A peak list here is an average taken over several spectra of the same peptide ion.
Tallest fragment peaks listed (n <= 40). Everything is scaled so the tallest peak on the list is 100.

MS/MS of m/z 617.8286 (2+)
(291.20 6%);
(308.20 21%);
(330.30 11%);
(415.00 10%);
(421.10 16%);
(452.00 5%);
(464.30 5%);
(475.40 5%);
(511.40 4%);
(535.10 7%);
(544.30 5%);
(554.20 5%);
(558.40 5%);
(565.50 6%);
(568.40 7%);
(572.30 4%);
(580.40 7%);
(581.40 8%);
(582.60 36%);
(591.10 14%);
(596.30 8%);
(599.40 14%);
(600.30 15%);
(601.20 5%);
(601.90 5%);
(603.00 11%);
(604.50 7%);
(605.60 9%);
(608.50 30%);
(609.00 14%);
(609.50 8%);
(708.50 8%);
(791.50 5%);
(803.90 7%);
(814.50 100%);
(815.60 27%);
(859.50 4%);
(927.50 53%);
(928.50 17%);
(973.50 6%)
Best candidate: FC[+57.0215]LPLEVTQK
Chance of being right: 0.99
Other contenders: none in contention
PTMs: carbamidomethylation on C2
Chemical formula: C56H91N13O16S
Bond coverage: 6 of 9
Protein: Geranylgeranyl transferase type-2 subunit beta (ptb1, P46960)
Species: Schizosaccharomyces pombe
Residues the ladder does not order: P4-L5, T8-K10
What each peak is:
(291.20 6%) ?;
(308.20 21%) b2;
(330.30 11%) ?;
(415.00 10%) ?;
(421.10 16%) b3;
(452.00 5%) ?;
(464.30 5%) y8(2+);
(475.40 5%) y4;
(511.40 4%) ?;
(535.10 7%) ?;
(544.30 5%) y9(2+);
(554.20 5%) ?;
(558.40 5%) ?;
(565.50 6%) ?;
(568.40 7%) ?;
(572.30 4%) ?;
(580.40 7%) ?;
(581.40 8%) ?;
(582.60 36%) ?;
(591.10 14%) ?;
(596.30 8%) ?;
(599.40 14%) ?;
(600.30 15%) ?;
(601.20 5%) ?;
(601.90 5%) ?;
(603.00 11%) ?;
(604.50 7%) y5;
(605.60 9%) ?;
(608.50 30%) ?;
(609.00 14%) parent-18(2+);
(609.50 8%) ?;
(708.50 8%) ?;
(791.50 5%) ?;
(803.90 7%) ?;
(814.50 100%) y7;
(815.60 27%) y7 isotope;
(859.50 4%) b7;
(927.50 53%) y8;
(928.50 17%) y8 isotope;
(973.50 6%) ?

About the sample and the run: The sample comes from Schizosaccharomyces pombe. Peptide fragmentation: CID. Low-resolution MS/MS; allow 0.5 m/z on fragment masses.